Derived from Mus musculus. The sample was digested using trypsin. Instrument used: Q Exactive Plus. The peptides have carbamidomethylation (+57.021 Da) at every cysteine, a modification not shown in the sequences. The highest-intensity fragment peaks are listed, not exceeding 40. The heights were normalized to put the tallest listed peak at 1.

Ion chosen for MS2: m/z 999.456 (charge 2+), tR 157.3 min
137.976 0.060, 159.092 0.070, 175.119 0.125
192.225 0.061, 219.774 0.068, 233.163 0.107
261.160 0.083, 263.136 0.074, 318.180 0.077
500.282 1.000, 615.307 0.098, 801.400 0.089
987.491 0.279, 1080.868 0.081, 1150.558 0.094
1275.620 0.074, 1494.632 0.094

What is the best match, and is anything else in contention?
FLGWDDNYWSVDPLDR 0.99

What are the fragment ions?
159.09 -> imm. W, 175.12 -> y1, 233.16 -> a2, 261.16 -> b2, 318.18 -> b3, 500.28 -> y4, 615.31 -> y5, 801.40 -> y7, 987.49 -> y8, 1150.56 -> y9, 1494.63 -> y12

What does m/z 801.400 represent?
Ion: y7. m/z: 801.400. Corresponds to the last 7 residues (SVDPLDR), charge 1+.

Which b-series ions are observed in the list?
b2 and b3.

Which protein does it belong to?
Gelsolin (Gsn, P13020), residues 758 to 773 (other genes whose proteins hold it: 1).